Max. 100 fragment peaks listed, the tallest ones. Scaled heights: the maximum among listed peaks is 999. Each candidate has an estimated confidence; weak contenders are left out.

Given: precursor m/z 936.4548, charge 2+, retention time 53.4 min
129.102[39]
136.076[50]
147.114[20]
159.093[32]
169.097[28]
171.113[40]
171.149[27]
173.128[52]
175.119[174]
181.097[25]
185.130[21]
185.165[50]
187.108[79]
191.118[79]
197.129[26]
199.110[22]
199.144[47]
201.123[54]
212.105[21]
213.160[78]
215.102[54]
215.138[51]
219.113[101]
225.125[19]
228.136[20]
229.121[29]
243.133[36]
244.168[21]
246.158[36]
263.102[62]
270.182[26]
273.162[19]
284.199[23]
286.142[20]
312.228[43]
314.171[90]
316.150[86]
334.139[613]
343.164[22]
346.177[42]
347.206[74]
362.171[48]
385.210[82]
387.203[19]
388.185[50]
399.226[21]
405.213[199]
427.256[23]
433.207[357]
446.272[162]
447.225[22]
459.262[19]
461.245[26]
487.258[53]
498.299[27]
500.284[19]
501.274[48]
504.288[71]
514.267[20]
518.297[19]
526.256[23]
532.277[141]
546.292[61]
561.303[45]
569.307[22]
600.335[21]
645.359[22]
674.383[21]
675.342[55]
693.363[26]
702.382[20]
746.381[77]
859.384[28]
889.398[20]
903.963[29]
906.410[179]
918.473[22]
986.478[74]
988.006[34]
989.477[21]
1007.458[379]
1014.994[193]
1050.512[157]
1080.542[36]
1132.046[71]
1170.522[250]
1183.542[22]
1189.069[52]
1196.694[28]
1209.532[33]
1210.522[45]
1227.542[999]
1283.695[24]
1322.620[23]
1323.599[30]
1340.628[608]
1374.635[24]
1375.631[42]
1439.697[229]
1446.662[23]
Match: AFDVVLGYTC(cam)ANDVTAR, 99%
Mods: carbamidomethylation on C10
Chemical formula: C81H126N22O27S
Theoretical neutral mass: 1870.8883 Da
Error: +3.6 ppm
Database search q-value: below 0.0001
Precursor neutral mass: 1870.895 Da
Residues the ladder does not order: A1-F2
Interpreted peaks: 136.076 Imm-Y, 171.113 int(LG), 171.149 int(VV-CO), 173.128 int(VT-CO), 175.119 y1, 185.165 int(VL-CO), 187.108 int(DV-CO), 191.118 a2, 199.144 int(VV), 201.123 int(VT), 213.160 int(VL), 215.102 int(DV), 219.113 b2, 246.158 y2, 263.102 int(FD), 270.182 int(VLG), 312.228 int(VVL), 314.171 int(DVV), 316.150 int(DVT), 334.139 b3, 347.206 y3, 362.171 int(FDV), 405.213 a4, 427.256 int(DVVL), 433.207 b4, 446.272 y4, 514.267 b5-H2O, 532.277 b5, 561.303 y5, 645.359 b6, 674.383 a7, 675.342 y6, 702.382 b7, 746.381 y7, 906.410 y8, 1007.458 y9, 1170.522 y10, 1209.532 y11-H2O, 1210.522 y11-NH3, 1227.542 y11, 1322.620 y12-H2O, 1323.599 y12-NH3, 1340.628 y12, 1439.697 y13

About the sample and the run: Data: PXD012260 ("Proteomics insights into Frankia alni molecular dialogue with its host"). organism=Frankia alni ACN14a. Conditions of this sample: strain: ACN14a. Protease used: trypsin. MS used: Q Exactive.